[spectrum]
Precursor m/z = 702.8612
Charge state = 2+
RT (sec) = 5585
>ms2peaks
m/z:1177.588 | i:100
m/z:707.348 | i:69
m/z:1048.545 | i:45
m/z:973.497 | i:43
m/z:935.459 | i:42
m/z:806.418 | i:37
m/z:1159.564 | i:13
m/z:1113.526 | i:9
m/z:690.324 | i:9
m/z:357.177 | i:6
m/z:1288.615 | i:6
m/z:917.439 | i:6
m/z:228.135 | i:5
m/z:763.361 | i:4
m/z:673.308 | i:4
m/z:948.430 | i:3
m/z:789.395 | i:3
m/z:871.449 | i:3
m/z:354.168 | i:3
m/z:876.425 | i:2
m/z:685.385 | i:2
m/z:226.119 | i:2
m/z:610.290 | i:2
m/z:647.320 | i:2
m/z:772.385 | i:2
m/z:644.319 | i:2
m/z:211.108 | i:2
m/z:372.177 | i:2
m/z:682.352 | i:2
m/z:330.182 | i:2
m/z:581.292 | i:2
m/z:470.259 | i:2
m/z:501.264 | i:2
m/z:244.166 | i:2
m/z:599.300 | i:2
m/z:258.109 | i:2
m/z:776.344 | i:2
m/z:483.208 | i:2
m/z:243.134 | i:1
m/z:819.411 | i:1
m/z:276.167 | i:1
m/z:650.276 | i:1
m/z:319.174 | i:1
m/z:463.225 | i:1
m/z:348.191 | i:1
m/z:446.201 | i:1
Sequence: VQELEVPFNSSR
Confidence in the match: near certain, 99%
Modifications: none | Elemental formula: C61H97N17O21 | Calculated monoisotopic mass: 1403.7045 Da | Precursor mass error: +2.4 ppm | Matched intensity: 75% | Backbone bonds with an ion: 7 of 11 | Source protein: P-type sodium-transporting ATPase4 (ATP4, B9QMJ0) | Location: 673-684 | Precursor neutral mass: 1403.708 Da
Ions assigned: 211.108 [b2-NH3], 228.135 [b2], 243.134 [EL internal], 258.109 [QE internal], 354.168 [ELE-H2O internal], 357.177 [b3], 372.177 [ELE internal], 446.201 [y4-NH3], 463.225 [y4], 470.259 [b4], 581.292 [b5-H2O], 599.300 [b5], 610.290 [y5], 644.319 [y11-H2O²⁺], 690.324 [y6-NH3], 707.348 [y6], 789.395 [y7-NH3], 806.418 [y7], 935.459 [y8], 1048.545 [y9], 1177.588 [y10], 1288.615 [y11-NH3]
Probable second peptide in the scan: GFPQPILSEDGSR, 2+, precursor 701.85. Ions: 319.174 [y3], 650.276 [y6], 763.361 [y7], 973.497 [y9]

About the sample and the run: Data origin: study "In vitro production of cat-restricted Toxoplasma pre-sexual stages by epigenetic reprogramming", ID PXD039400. Organisms in this study: Homo sapiens and Toxoplasma gondii RH. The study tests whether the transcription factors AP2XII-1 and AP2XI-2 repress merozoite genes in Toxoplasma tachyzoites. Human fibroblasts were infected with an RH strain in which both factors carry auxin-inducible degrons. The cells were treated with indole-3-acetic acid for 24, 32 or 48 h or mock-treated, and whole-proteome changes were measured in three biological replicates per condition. Conditions of this sample: strain: RH AP2XII-1 mAID / AP2XI-2 mAID; material: infected human foreskin fibroblast cells; genotype: AP2XII-1 and AP2XI-2 conditional double knockdown (auxin-inducible degron); treatment: indole-3-acetic acid (AP2 depletion); time: 48 h; medium: DMEM with 10% fetal bovine serum. Enzyme used for proteolysis: trypsin. These spectra were measured on Q Exactive HF.